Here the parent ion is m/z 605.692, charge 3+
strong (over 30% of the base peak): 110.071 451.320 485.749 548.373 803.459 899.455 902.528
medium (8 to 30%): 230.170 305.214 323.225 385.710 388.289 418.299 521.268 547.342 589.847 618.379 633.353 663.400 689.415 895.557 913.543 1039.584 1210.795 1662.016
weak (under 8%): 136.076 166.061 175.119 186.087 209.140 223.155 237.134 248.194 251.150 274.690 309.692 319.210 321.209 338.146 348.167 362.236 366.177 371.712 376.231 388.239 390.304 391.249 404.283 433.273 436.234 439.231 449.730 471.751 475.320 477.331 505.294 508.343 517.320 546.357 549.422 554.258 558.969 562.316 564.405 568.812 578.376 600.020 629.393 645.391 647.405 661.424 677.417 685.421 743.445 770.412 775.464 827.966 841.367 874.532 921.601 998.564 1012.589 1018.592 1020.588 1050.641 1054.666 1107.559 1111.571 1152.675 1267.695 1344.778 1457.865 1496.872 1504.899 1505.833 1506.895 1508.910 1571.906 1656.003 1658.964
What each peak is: 110.071 -> H immonium; 186.087 -> internal-AN; 209.140 -> internal-VH-CO; 223.155 -> internal-HI-CO; 237.134 -> internal-VH; 251.150 -> internal-HI; 274.690 -> y2++; 305.214 -> tag ion; 366.177 -> internal-HID; 390.304 -> a1; 418.299 -> b1; 451.320 -> y1; 547.342 -> b2; 548.373 -> y2; 600.020 -> parent-NH3+++; 618.379 -> b3; 645.391 -> y3-H2O; 661.424 -> a4; 663.400 -> y3; 689.415 -> b4; 775.464 -> a5; 803.459 -> b5; 874.532 -> a6; 902.528 -> b6; 913.543 -> y5; 1039.584 -> b7; 1152.675 -> b8; 1267.695 -> b9
Proposed peptides:
  (+304.21)-IEAANVHIDPK(+304.21): 99%
PTMs: a TMTpro tag on the N-terminus and a TMTpro tag on K11; Chemical formula: C69[13C]14H137N17[15N]4O23; Calculated monoisotopic mass: 1814.0547 Da; Bond coverage: 10 of 10; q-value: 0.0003; Source protein: Cadherin-11 (Cdh11, P55288); Location: 347-357; Taxon: Mus musculus; Precursor neutral mass: 1814.054 Da; Order taken from the database: none

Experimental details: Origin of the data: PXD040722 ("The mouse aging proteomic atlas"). Sample source (organism): Mus musculus. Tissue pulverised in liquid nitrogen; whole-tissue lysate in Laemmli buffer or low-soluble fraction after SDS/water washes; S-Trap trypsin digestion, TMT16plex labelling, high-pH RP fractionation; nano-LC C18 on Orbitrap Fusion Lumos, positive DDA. Experimental condition: strain: C57BL/6J; genotype: wild type; mixed in run: ages 6, 15, 24 and 30 months. Peptides were generated by digestion with trypsin. Mass spectrometer used: Orbitrap Fusion Lumos.